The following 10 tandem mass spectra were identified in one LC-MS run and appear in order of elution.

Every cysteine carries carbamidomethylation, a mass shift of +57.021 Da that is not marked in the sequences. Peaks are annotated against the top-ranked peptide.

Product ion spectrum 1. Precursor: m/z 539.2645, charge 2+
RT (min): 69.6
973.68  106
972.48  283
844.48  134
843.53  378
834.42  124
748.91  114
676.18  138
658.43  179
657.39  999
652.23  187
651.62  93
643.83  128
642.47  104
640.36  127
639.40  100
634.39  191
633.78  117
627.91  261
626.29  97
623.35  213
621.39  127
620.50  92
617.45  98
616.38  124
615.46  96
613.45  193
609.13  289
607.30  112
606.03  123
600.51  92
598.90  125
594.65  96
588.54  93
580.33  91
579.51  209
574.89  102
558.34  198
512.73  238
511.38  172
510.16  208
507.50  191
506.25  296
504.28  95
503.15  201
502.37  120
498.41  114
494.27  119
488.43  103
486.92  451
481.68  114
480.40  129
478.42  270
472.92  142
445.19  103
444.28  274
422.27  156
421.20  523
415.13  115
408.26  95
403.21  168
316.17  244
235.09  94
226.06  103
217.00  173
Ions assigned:
  235.09 y2+
  421.20 y3+
  634.39 y5+
  834.42 y7+
  444.28 b4+
  558.34 b5+
  657.39 b6+
  843.53 b7+
  972.48 b8+
  486.92 b8++
  403.21 y3-H2O+
  226.06 b2-H2O+
  639.40 b6-H2O+
  640.36 b6-NH3+
  422.27 y3+ iso1
  445.19 b4+ iso1
  658.43 b6+ iso1
  844.48 b7+ iso1
ID: DKSINVWES, firm, 99%
Monoisotopic mass: 1076.5138 Da | Precursor error: +0.6 ppm | Intensity explained: 40% | Backbone bonds with an ion: 6 of 8

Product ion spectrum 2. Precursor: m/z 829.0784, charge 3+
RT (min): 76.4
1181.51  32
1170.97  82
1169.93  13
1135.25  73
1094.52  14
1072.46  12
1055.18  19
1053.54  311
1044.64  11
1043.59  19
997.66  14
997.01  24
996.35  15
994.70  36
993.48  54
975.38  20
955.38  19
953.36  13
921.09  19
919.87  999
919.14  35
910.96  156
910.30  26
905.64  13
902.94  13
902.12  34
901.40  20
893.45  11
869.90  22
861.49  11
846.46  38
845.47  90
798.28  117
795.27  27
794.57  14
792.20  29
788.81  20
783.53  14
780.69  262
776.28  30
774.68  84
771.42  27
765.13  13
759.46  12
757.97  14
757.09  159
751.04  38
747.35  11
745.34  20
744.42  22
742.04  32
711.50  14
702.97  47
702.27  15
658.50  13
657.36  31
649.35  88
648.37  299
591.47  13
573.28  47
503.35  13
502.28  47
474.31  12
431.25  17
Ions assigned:
  648.37 y7+
  657.36 b6+
  744.42 b7+
  845.47 b8+
  869.90 b16++
  919.87 b17++
  757.09 b21+++
  780.69 b22+++
  774.68 b22-H2O+++
  798.28 b23-H2O+++
  649.35 y7+ iso1
  658.50 b6+ iso1
  846.46 b8+ iso1
ID: DARSNISTPTKSYETSVPGIYAAG, good, 90%
Monoisotopic mass: 2484.2132 Da | Precursor error: +0.0 ppm | Intensity explained: 58% | Backbone bonds with an ion: 7 of 23

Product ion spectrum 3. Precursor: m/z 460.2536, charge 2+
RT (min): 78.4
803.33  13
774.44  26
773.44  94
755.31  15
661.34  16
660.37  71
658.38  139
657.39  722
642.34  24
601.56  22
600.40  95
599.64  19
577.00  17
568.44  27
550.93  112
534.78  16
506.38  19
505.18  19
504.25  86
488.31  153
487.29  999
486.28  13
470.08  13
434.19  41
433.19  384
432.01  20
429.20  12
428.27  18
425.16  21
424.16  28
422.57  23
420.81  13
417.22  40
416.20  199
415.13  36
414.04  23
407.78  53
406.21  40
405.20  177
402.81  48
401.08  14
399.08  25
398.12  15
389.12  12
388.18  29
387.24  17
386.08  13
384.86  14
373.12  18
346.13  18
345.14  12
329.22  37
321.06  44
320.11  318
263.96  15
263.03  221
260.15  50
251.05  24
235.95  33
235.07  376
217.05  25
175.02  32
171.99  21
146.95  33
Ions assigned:
  146.95 y1+
  260.15 y2+
  416.20 y3+
  487.29 y4+
  600.40 y5+
  657.39 y6+
  329.22 y6++
  402.81 y7++
  263.03 b2+
  320.11 b3+
  433.19 b4+
  504.25 b5+
  660.37 b6+
  773.44 b7+
  415.13 b4-H2O+
  642.34 b6-H2O+
  235.07 a2+
  405.20 a4+
  417.22 y3+ iso1
  434.19 b4+ iso1
  488.31 y4+ iso1
  505.18 b5+ iso1
  601.56 y5+ iso1
  658.38 y6+ iso1
  661.34 b6+ iso1
  774.44 b7+ iso1
ID: DFGLARIQ, firm, 99%
Monoisotopic mass: 918.4923 Da | Precursor error: +0.4 ppm | Intensity explained: 83% | Backbone bonds with an ion: 7 of 7

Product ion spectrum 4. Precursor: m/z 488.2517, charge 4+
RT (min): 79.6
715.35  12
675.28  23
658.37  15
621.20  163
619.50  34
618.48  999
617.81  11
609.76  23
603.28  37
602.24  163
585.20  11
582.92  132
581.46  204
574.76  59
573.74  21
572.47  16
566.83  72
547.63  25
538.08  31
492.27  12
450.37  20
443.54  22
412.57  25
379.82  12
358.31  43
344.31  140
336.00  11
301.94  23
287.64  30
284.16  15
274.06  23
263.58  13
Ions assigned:
  582.92 y10++
  618.48 y11++
  602.24 b5+
  358.31 b6++
  621.20 b16+++
  603.28 b5+ iso1
ID: DLKNMIAAAREAREQYA, good, 90%
Monoisotopic mass: 1948.9789 Da | Precursor error: -0.6 ppm | Intensity explained: 63% | Backbone bonds with an ion: 4 of 16

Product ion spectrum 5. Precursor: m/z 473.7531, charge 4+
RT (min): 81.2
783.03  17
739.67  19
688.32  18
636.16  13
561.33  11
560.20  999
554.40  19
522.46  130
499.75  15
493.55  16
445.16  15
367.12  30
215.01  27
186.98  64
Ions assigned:
  522.46 y13+++
  560.20 y14+++
  215.01 b2+
  186.98 a2+
ID: DVISVEKTGEHFRLVY, good, 90%
Monoisotopic mass: 1890.9840 Da | Precursor error: -0.4 ppm | Intensity explained: 88% | Backbone bonds with an ion: 2 of 15

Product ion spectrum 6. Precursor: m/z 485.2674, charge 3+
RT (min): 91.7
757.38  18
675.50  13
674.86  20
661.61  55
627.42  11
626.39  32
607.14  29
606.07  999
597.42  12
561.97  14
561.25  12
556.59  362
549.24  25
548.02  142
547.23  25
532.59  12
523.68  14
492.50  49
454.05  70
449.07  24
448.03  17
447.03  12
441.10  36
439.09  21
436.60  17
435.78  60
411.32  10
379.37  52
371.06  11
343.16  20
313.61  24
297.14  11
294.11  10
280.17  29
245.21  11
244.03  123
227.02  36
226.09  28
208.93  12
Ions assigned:
  626.39 y5+
  379.37 y6++
  435.78 y7++
  492.50 y8++
  556.59 y9++
  606.07 y10++
  244.03 b2+
  343.16 b3+
  548.02 y9-NH3++
  226.09 b2-H2O+
  227.02 b2-NH3+
  627.42 y5+ iso1
ID: DQVQLLMFGKKF, firm, 99%
Monoisotopic mass: 1452.7799 Da | Precursor error: +0.3 ppm | Intensity explained: 77% | Backbone bonds with an ion: 6 of 11

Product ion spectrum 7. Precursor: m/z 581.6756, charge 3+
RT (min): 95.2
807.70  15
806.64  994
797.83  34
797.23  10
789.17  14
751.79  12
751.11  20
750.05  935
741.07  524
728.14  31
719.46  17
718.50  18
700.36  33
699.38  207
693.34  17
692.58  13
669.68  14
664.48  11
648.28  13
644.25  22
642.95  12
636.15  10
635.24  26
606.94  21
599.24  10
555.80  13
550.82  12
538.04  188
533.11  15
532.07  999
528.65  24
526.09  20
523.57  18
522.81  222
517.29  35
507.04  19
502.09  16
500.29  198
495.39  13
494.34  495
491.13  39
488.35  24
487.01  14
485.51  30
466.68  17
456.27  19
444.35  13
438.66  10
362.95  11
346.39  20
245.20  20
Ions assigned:
  346.39 y3+
  606.94 b11++
  699.38 b13++
  750.05 b14++
  806.64 b15++
  741.07 b14-H2O++
  500.29 b14+++ or y14-NH3+++
  538.04 b15+++ or y15-NH3+++
ID: DLARSIVRTSLGQTLL, firm, 99%
Monoisotopic mass: 1742.0050 Da | Precursor error: -0.0 ppm | Intensity explained: 56% | Backbone bonds with an ion: 4 of 15

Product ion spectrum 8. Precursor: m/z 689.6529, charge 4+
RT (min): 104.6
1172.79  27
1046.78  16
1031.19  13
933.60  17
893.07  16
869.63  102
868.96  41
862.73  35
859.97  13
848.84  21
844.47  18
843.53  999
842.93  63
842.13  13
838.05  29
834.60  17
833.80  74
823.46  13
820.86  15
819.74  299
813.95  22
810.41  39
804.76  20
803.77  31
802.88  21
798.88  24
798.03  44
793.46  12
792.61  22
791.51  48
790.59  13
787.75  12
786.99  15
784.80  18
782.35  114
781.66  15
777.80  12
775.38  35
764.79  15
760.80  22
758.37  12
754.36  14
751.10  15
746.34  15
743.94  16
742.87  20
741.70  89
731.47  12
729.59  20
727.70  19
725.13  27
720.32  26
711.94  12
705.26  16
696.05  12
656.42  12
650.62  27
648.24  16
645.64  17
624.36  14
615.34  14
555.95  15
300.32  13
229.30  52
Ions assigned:
  798.03 b14++
  819.74 b23+++
  741.70 b13++ or b6+
  843.53 y24+++ or b24+++
ID: DLKEVRETIIANVIAAPARPNAIAPL, firm, 99%
Monoisotopic mass: 2754.5756 Da | Precursor error: +2.5 ppm | Intensity explained: 49% | Backbone bonds with an ion: 2 of 25

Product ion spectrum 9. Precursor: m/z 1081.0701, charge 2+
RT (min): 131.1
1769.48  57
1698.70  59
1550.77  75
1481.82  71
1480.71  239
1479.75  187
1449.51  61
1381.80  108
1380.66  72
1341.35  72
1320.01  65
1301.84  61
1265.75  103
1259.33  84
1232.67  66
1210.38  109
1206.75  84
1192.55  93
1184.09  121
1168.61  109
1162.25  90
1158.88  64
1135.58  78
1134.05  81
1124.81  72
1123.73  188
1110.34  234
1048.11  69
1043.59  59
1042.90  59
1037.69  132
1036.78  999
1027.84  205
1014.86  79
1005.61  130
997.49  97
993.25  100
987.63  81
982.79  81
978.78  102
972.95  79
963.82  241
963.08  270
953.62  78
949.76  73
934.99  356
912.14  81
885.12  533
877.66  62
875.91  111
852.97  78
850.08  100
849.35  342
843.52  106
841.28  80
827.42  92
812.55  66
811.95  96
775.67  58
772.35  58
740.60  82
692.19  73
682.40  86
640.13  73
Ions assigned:
  682.40 y7+
  1380.66 b15+
  1479.75 b16+
  740.60 b16++
  1550.77 b17+
  849.35 b18++
  885.12 b19++
  934.99 b20++
  963.08 b21++
  1036.78 b22++
  827.42 a10+
ID: DDVAGVALGGALKNVVAM[+15.9949]AVGFA, good, 90%
Monoisotopic mass: 2160.1249 Da | Precursor error: +0.4 ppm | Intensity explained: 38% | Backbone bonds with an ion: 8 of 22

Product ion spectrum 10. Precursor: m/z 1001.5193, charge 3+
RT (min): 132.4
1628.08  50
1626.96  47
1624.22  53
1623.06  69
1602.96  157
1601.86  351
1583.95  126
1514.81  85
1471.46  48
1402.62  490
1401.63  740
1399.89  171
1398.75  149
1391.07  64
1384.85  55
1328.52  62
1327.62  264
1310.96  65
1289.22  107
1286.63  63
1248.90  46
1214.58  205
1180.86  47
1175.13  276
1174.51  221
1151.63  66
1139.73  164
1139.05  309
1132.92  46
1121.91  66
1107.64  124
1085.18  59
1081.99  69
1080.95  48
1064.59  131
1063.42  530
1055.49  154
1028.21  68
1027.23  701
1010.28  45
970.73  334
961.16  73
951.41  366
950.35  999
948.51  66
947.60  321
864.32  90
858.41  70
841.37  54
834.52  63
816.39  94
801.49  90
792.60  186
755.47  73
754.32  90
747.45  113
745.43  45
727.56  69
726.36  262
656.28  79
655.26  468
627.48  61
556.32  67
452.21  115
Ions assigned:
  754.32 y6+
  950.35 y8+
  1063.42 y9+
  1514.81 y13+
  556.32 b5+
  726.36 b7+
  1151.63 b11+
  801.49 b15++
  970.73 b18++
  1027.23 b19++
  1175.13 b22++
  1399.89 b26++
  1286.63 y11-H2O+
  655.26 b6+ or y5+
  792.60 b15-H2O++ or y14-H2O++
  1401.63 y12+ or b13+
  1601.86 b15+ or y14+
  951.41 y8+ iso1
  1064.59 y9+ iso1
ID: DVLVEVAPSQLSYSLPQIIPVVSESM[+15.9949]W, good, 90%
Monoisotopic mass: 3001.5358 Da | Precursor error: +0.1 ppm | Intensity explained: 55% | Backbone bonds with an ion: 10 of 26

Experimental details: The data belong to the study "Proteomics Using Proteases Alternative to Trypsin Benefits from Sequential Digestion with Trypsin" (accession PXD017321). Sample: Schizosaccharomyces pombe OY26. Instrument: LTQ Orbitrap Elite; fragmentation: CID. Fragment tolerance: 0.5 m/z.